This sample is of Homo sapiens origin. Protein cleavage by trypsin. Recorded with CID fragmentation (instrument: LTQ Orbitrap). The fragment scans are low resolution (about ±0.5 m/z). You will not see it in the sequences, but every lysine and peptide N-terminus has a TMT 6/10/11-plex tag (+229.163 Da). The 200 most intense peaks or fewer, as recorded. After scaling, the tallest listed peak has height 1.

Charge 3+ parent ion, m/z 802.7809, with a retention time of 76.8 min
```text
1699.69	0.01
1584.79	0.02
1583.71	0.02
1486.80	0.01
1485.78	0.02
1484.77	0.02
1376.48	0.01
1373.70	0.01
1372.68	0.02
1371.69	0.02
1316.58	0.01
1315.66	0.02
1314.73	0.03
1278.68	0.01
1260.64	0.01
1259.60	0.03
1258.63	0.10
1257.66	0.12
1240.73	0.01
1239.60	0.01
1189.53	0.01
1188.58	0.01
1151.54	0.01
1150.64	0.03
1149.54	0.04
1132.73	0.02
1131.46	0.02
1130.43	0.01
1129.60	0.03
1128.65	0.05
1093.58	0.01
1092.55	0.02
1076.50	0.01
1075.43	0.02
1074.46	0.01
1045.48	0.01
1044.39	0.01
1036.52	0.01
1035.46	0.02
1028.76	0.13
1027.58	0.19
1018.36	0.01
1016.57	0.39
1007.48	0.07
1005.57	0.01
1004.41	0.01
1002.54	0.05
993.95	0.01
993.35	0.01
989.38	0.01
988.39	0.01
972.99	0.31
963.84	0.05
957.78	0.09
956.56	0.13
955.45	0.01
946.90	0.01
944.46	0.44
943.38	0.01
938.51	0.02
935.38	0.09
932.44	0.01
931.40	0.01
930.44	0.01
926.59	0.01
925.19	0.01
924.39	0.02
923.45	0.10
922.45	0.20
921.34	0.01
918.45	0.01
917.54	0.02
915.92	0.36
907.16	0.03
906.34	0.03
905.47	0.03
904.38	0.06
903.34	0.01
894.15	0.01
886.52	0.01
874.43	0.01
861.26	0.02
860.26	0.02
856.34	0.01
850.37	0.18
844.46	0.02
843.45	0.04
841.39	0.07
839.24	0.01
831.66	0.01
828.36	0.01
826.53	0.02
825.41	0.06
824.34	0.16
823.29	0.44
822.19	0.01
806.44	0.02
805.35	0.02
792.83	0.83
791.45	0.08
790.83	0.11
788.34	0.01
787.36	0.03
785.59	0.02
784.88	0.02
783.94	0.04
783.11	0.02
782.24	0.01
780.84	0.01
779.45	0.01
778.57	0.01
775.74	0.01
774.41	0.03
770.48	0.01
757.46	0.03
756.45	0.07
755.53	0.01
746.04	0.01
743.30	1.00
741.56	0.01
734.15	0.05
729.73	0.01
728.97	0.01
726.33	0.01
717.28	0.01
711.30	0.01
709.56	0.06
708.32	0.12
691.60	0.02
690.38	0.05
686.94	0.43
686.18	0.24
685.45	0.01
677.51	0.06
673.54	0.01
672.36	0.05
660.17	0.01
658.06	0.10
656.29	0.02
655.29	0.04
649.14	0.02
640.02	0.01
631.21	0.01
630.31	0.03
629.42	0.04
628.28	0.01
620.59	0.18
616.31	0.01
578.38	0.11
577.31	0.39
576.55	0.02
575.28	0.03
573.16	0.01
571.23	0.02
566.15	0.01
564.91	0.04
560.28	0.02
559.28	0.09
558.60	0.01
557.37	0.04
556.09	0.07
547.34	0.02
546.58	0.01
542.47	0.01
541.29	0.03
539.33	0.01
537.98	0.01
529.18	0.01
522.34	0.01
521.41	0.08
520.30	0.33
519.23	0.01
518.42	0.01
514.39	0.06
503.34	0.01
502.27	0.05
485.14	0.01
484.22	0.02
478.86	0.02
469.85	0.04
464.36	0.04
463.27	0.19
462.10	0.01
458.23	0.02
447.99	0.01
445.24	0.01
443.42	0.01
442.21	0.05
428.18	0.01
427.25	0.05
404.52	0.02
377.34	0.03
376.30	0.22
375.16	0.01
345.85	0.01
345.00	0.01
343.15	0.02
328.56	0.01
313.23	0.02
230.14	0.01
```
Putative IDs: {"IVNVTSLATEGGLVDMGGSK": "99%"}
Modified residues: only the fixed ones
Bonds covered: 17 of 19
Protein's organism: Homo sapiens
Measured neutral mass: 2405.321 Da
Order not fixed by the main ion series: I1-V2, N3-V4
Matched peaks: 743.30 [b13++] | 792.83 [b14++] | 944.46 [b17++] | 823.29 [y6+] | 577.31 [y4+] | 915.92 [b16++] | 520.30 [y3+] | 972.99 [b18++] | 686.18 [b12++] | 376.30 [y1+] | 922.45 [y7+] | 463.27 [y2+] | 1027.58 [b8+] | 620.59 [b10-H2O++] | 850.37 [b15++] | 824.34 [y6+ iso1] | 1028.76 [b8+ iso1] | 956.56 [b7+] | 708.32 [y5+] | 1257.66 [b10+] | 578.38 [y4+ iso1] | 923.45 [y7+ iso1] | 1258.63 [b10+ iso1] | 658.06 [b11++] | 935.38 [b17-H2O++ or b17-NH3++] | 559.28 [y4-H2O+] | 521.41 [y3+ iso1] | 756.45 [b5+] | 904.38 [y7-H2O+] | 502.27 [y3-H2O+] | 442.21 [b2+] | 1128.65 [b9+] | 655.29 [b4+] | 629.42 [b10++] | 464.36 [y2+ iso1] | 1149.54 [y10+] | 843.45 [b6+] | 1129.60 [b9+ iso1] | 377.34 [y1+ iso1] | 575.28 [y10++] | 1150.64 [y10+ iso1] | 757.46 [b5+ iso1] | 1314.73 [b11+] | 805.35 [y6-H2O+] | 1092.55 [y9+] | 1035.46 [y8+] | 1484.77 [b13+] | 656.29 [b4+ iso1] | 806.44 [y6-H2O+ iso1] | 844.46 [b6+ iso1] | 1315.66 [b11+ iso1] | 1093.58 [y9+ iso1] | 1036.52 [y8+ iso1] | 503.34 [y3-H2O+ iso1]